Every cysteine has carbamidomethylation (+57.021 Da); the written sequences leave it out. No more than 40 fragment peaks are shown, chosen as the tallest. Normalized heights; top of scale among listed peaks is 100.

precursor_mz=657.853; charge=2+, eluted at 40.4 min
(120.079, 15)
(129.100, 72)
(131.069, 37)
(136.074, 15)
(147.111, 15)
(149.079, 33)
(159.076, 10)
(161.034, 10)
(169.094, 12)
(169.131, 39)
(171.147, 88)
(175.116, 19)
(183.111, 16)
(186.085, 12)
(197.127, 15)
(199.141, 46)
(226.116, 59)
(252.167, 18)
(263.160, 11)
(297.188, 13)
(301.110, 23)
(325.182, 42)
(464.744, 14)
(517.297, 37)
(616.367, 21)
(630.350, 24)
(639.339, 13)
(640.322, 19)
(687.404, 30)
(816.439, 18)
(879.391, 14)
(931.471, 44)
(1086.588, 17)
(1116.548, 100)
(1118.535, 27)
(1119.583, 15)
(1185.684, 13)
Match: VVGQDEAVAAISR
Est. probability: 0.90
Modified residues: none; Explained intensity: 42%; Bonds covered: 7 of 12; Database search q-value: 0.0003; Measured neutral mass: 1313.691 Da
Matched peaks:
ion	m/z
y11	1116.55
a2	171.15
b2	199.14
y9	931.47
y5	517.30
y7	687.40
int GQD	301.11
y6	616.37
y1	175.12
y8	816.44

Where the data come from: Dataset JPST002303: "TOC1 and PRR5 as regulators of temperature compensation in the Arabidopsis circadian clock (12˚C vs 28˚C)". The sample was taken from Arabidopsis thaliana. Protease for the digest: trypsin. These are HCD spectra acquired on Orbitrap Exploris 480.